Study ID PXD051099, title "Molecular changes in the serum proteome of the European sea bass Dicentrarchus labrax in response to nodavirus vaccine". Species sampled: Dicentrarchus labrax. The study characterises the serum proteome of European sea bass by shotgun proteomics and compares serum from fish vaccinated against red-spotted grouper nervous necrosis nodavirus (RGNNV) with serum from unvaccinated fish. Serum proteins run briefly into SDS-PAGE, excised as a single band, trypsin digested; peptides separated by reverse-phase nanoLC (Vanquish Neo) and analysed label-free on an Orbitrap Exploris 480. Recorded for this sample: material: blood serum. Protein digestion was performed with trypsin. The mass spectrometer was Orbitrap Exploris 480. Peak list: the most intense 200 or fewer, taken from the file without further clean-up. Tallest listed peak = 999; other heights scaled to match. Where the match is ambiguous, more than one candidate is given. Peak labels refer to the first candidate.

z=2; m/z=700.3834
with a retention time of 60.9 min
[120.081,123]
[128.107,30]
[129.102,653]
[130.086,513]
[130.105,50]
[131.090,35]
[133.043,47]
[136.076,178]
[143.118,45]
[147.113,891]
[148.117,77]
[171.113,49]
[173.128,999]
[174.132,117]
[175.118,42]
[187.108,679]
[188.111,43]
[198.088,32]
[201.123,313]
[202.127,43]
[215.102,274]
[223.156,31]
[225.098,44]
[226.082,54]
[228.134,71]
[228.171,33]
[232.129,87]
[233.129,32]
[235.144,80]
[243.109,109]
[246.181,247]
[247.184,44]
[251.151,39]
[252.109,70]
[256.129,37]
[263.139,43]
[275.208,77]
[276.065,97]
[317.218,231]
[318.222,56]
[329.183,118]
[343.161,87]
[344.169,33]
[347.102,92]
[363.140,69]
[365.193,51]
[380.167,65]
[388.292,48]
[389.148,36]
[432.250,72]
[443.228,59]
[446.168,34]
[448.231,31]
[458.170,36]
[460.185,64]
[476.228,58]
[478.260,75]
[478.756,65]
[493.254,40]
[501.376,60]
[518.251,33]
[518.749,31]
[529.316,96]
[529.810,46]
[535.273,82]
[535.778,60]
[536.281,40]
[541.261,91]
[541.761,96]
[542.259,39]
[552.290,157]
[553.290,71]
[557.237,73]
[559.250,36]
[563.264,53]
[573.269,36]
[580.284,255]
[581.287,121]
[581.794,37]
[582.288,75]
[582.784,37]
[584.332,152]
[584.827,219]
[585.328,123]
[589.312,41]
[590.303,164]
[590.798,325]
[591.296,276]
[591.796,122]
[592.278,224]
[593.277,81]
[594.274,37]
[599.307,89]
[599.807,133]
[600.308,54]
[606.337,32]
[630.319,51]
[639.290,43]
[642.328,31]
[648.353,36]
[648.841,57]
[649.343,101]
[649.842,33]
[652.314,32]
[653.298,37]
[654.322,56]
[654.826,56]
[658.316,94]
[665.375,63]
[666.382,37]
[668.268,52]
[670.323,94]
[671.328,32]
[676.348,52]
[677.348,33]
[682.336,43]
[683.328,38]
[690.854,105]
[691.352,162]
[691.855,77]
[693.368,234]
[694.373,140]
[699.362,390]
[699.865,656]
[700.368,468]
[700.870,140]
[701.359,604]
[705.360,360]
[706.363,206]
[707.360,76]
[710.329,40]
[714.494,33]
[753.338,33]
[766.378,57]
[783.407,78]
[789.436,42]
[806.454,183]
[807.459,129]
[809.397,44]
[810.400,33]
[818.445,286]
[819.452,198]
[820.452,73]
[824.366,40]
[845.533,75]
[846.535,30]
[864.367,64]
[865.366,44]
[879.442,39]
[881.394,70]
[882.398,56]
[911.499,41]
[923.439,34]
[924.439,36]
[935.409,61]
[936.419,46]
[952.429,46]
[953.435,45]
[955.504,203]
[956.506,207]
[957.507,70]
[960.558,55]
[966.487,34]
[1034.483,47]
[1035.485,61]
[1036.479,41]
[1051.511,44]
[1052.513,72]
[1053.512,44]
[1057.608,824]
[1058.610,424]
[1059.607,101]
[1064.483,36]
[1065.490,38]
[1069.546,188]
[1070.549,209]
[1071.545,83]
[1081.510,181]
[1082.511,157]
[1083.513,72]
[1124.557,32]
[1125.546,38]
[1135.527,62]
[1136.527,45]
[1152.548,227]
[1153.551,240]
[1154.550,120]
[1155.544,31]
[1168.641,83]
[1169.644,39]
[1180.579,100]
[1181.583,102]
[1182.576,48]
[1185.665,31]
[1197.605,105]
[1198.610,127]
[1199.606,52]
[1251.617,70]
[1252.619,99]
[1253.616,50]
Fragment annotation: y1 +K 147.113 | y2 +K 275.208 | y3 +L 388.292 | y4 +L 501.376 | y6 +NV 714.494 | y7 +M 845.533 | y8 +D 960.558 | y9 +P 1057.608 | y10 +Q 1185.665 | b2 +DV 215.102 | b3 +Q 343.161 | y1-H2O 129.102 | y1-NH3 130.086 | y10-NH3 1168.641 | y10-H2O 2+ 584.332 | y10-NH3 2+ 584.827 | b6-H2O 668.268 | a2 187.108 | internal PDMN 458.170 | internal DMNV 460.185 | internal PDMNV 557.237 | internal PDMNVL 670.323 | y1-H2O M+1 130.105 | y1-NH3 M+1 131.090 | y1 M+1 148.117 | a2 M+1 188.111 | y10-NH3 2+ M+1 585.328 | internal PDMNVL M+1 671.328 | y7 M+1 846.535 | y9 M+1 1058.610 | y9 M+2 1059.607 | y10-NH3 M+1 1169.644
Candidates:
1) DVQPDMNVLLKK 99%
Mods: none
Formula: C61H106N16O19S
Calculated monoisotopic mass: 1398.7541 Da
Backbone bonds with an ion: 9 of 11
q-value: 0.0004
Protein: Serpin peptidase inhibitor, clade G (C1 inhibitor), member 1 (serping1, A0A8C4IUI1)
Protein's organism: Dicentrarchus labrax
Measured neutral mass: 1398.752 Da
Residues whose order the peaks leave open: D1-V2, N7-V8